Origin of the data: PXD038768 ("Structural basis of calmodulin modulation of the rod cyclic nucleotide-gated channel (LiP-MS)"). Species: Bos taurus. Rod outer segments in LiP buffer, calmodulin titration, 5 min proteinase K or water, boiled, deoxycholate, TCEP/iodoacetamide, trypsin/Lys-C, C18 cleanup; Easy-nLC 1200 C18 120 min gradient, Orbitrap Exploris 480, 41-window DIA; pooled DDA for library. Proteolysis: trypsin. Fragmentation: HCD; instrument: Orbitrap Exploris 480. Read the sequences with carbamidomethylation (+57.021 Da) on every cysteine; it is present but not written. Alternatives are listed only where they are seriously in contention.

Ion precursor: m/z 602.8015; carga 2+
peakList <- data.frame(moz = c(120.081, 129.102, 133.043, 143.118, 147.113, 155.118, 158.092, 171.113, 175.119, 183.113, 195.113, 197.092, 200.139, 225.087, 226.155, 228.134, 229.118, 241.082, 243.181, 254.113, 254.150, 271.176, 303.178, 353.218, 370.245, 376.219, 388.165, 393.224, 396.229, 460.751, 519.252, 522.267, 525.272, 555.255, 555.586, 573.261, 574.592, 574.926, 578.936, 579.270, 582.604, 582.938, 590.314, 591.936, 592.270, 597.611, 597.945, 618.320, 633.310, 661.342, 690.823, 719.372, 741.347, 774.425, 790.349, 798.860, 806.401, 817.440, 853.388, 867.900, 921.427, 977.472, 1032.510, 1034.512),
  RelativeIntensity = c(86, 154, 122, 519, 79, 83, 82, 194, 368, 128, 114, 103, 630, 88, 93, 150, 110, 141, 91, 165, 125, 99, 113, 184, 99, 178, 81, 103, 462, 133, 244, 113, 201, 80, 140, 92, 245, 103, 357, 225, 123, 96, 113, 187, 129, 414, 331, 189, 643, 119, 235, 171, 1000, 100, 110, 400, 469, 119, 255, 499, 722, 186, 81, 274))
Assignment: NLCNIDVTQK, probability 65%
Measured neutral mass: 1203.588 Da
Peak labels:
* 147.113 = y1
* 376.219 = y3
* 590.314 = y5
* 817.440 = y7
* 977.472 = y8
* 228.134 = b2
* 388.165 = b3
* 129.102 = y1-H2O
* 200.139 = a2
* 133.043 = C(cam) immonium